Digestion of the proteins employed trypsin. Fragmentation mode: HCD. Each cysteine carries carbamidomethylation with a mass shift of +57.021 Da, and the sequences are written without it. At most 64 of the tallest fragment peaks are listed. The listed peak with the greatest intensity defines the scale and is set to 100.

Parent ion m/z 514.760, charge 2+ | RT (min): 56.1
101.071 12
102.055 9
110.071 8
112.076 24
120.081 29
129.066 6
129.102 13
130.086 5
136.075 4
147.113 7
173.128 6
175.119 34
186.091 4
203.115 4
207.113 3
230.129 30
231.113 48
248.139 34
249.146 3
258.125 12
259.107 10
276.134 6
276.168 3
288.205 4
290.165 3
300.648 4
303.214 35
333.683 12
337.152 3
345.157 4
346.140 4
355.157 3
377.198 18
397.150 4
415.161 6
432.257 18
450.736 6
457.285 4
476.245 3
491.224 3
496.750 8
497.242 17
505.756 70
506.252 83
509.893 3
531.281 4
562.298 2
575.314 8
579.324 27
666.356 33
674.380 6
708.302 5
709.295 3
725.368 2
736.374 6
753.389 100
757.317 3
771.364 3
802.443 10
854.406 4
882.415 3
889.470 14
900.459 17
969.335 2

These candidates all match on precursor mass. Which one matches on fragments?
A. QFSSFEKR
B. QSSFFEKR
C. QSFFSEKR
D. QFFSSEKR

(A)
How many b and y ions does each candidate match? 13 for A, 8 for B, 8 for C and 9 for D.

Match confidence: high, 99%
Annotation:
753.389	y6
506.252	precursor-17^2
505.756	precursor-18^2
303.214	y2
175.119	y1
248.139	a2
666.356	y5
120.081	imm F
579.324	y4
432.257	y3
377.198	y6^2
900.459	y7
333.683	y5^2
101.071	a1
258.125	b2-18
259.107	b2-17
102.055	imm E
450.736	y7^2
276.134	b2
708.302	b6-18
346.140	b3-17
345.157	b3-18
854.406	b7
290.165	y4^2
562.298	y4-17